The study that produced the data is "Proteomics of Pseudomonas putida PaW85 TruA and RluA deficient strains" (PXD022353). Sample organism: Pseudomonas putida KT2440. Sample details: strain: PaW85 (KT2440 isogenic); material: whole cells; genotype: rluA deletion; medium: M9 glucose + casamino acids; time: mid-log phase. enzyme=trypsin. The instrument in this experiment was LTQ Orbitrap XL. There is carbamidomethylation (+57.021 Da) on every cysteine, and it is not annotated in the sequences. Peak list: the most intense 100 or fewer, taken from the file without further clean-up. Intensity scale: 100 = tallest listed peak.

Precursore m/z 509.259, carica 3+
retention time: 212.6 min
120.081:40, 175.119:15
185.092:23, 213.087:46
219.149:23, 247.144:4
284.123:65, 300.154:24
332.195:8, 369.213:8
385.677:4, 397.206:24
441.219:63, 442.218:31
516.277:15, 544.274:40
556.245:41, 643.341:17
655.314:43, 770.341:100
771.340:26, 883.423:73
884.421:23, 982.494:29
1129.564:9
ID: PDALFVIDVDHER
Chance of being right: 99%
Other contenders: none in contention
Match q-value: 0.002; Protein: Small ribosomal subunit protein uS2 (rpsB, Q88MI0); Protein positions: 158-170; Observed mass: 1524.755 Da; Order taken from the database: P1-D2, H11-E12
Annotation:
immonium F	120.081
y1	175.119
a2	185.092
b2	213.087
FV-CO internal	219.149
FV internal	247.144
b3	284.123
DAL internal	300.154
ALF internal	332.195
a4	369.213
y6 2+	385.677
b4	397.206
y3	441.219
y3 isotope	442.218
a5	516.277
b5	544.274
y4	556.245
b6	643.341
y5	655.314
y6	770.341
y6 isotope	771.340
y7	883.423
y7 isotope	884.421
y8	982.494
y9	1129.564